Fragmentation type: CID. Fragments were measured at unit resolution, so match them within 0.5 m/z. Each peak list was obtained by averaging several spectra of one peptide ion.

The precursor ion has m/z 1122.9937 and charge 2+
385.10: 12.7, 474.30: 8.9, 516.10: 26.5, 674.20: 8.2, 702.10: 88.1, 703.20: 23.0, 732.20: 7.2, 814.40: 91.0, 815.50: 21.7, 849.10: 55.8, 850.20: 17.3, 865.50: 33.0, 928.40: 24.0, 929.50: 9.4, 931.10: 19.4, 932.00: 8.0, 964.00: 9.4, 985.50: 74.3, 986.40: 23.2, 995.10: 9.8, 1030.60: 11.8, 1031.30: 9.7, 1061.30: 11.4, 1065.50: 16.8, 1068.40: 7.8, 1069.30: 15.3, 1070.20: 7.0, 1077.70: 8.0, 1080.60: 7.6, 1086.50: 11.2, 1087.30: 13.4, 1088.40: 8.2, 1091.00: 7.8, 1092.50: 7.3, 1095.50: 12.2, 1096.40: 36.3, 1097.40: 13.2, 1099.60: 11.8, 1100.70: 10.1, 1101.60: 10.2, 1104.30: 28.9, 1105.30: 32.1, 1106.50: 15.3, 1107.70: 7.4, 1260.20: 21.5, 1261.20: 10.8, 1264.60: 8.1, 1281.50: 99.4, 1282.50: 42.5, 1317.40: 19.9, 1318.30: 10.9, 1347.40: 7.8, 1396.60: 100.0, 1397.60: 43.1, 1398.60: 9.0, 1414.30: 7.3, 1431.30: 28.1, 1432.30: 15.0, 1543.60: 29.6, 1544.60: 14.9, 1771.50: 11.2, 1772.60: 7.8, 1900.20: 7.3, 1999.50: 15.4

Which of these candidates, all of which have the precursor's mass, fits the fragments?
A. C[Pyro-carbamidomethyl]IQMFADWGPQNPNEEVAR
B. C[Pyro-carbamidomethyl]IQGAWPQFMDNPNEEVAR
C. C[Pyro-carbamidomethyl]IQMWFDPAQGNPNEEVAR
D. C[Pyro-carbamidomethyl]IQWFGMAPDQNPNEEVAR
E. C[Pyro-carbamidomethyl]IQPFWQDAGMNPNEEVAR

The answer is C.

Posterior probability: 0.99
Explained peaks:
mz,ion
385.10,b_3
474.30,y_4
516.10,b_4
674.20,a_5
702.10,b_5
703.20,b_5 iso1
814.40,y_7
815.50,y_7 iso1
849.10,b_6
850.20,b_6 iso1
865.50,y_15^2
928.40,y_8
929.50,y_8 iso1
931.10,y_16^2
985.50,y_9
986.40,y_9 iso1
995.10,y_17^2
1061.30,b_8
1095.50,y_10-H2O
1096.40,y_10-NH3
1097.40,y_10-NH3 iso1
1104.30,a_9
1260.20,b_10
1261.20,b_10 iso1
1264.60,y_12-NH3
1281.50,y_12
1282.50,y_12 iso1
1317.40,b_11
1318.30,b_11 iso1
1396.60,y_13
1397.60,y_13 iso1
1414.30,b_12-NH3
1431.30,b_12
1432.30,b_12 iso1
1543.60,y_14
1544.60,y_14 iso1
1771.50,b_15
1772.60,b_15 iso1
1999.50,b_17